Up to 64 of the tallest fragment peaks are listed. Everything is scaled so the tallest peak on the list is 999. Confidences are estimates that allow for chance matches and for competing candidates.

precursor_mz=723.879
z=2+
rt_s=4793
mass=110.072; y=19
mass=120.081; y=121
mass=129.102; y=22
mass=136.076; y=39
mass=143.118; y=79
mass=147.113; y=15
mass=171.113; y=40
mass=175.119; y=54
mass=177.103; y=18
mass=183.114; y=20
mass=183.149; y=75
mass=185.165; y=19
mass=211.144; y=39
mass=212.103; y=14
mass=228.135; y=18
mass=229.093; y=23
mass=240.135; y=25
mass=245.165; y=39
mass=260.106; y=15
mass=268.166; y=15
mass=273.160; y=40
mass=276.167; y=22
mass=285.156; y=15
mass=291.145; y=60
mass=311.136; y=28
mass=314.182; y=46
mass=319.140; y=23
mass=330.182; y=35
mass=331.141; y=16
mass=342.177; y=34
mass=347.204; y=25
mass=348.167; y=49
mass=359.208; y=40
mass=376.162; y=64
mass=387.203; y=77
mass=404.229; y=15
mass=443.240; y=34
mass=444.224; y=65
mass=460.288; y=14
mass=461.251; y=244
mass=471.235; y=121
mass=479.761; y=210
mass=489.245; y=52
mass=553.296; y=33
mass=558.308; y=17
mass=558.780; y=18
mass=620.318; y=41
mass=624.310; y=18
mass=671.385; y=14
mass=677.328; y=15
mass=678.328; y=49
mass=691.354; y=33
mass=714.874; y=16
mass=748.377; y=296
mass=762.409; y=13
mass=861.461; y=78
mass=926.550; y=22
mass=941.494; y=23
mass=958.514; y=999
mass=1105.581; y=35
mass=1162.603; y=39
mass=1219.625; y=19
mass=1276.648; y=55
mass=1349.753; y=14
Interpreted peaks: 175.119 [y(1) +R], 276.167 [y(2) +T], 347.204 [y(3) +A], 460.288 [y(4) +L], 620.318 [y(5) +C[Carbamidomethyl]], 691.354 [y(6) +A], 748.377 [y(7) +G], 861.461 [y(8) +L], 958.514 [y(9) +P], 479.761 [y(9)^2], 1105.581 [y(10) +F], 553.296 [y(10)^2], 1162.603 [y(11) +G], 1219.625 [y(12) +G], 1276.648 [y(13) +G], 171.113 [b(2) +GL], 228.135 [b(3) +G], 285.156 [b(4) +G], 342.177 [b(5) +G], 489.245 [b(6) +F], 941.494 [y(9)-17], 471.235 [b(6)-18], 143.118 [a(2)], 314.182 [a(5)], 461.251 [a(6)], 714.874 [precursor-18^2], 183.149 [PL-28 internal], 211.144 [PL internal], 268.166 [PLG internal], 319.140 [GGGF internal], 120.081 [imm(F)]
Sequence: GLGGGFPLGAC[Carbamidomethyl]LATR [very high, 99%]
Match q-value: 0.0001
From protein: Acetylornithine aminotransferase (argD, A0A3G8M737)
Protein positions: 244-258

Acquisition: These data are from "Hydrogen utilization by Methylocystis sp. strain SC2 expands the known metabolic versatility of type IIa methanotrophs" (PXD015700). Origin (species): Methylocystis hydrogenophila. Sample conditions: strain: SC2; material: cells. Enzymatic digestion was performed using trypsin. The data come from Q Exactive.